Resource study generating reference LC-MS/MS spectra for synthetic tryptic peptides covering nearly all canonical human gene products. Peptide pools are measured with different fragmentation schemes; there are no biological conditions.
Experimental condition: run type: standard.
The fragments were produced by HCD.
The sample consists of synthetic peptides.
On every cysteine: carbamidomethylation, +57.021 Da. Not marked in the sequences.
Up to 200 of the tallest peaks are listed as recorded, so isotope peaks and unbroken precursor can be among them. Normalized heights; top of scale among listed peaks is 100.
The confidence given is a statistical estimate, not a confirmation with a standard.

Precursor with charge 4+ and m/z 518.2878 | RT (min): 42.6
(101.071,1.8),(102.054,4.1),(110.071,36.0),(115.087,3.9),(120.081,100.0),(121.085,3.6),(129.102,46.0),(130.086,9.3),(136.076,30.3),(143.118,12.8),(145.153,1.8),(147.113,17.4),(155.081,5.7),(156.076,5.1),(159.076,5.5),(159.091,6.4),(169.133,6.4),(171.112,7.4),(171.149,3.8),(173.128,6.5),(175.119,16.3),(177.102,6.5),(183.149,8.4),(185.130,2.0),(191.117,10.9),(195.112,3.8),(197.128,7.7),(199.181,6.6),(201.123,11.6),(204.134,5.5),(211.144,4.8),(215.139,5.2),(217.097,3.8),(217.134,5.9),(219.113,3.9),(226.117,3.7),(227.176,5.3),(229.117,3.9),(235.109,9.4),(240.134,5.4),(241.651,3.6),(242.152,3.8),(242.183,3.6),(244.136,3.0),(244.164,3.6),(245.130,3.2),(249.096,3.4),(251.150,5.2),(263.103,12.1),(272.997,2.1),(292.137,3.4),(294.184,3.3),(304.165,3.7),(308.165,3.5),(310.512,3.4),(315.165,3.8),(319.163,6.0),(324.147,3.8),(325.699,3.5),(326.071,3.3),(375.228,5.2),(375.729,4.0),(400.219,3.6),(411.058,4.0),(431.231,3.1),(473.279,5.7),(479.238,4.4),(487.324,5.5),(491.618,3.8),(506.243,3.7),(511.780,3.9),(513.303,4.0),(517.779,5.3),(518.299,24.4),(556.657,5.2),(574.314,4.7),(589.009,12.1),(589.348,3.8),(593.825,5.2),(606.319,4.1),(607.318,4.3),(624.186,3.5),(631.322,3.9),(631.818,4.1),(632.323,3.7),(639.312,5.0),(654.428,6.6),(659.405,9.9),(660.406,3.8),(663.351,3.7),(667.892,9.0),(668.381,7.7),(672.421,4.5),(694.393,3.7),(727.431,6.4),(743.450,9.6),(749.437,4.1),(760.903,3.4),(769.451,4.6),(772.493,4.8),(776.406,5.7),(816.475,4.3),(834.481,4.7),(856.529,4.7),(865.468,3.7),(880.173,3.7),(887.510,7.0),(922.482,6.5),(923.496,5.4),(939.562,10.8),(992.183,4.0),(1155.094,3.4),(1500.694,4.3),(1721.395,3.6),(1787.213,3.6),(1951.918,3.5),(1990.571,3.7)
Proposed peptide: TGFPPVHPLMHLAAKLANR
Probability: 0.90
Also possible: nothing close
Molecular formula: C95H152N28O22S | Calculated mass: 2069.1357 Da | Mass error: -6.5 ppm | Matched intensity: 27% | Cleavages seen: 9 of 18 | Order taken from the database: T1-G2, P5-H7, P8-H11, A14-K15, L16-N18
Annotated peaks: immonium H at 110.071; immonium F at 120.081; immonium F iso1 at 121.085; b2 at 159.076; y1 at 175.119; int PPV at 294.184; y4 at 473.279; y15^3 at 556.657; y16^3 at 589.009; y16^3 iso1 at 589.348; y12^2 at 667.892; y6 at 672.421; y7 at 743.450; y15^2 at 834.481; y8 at 856.529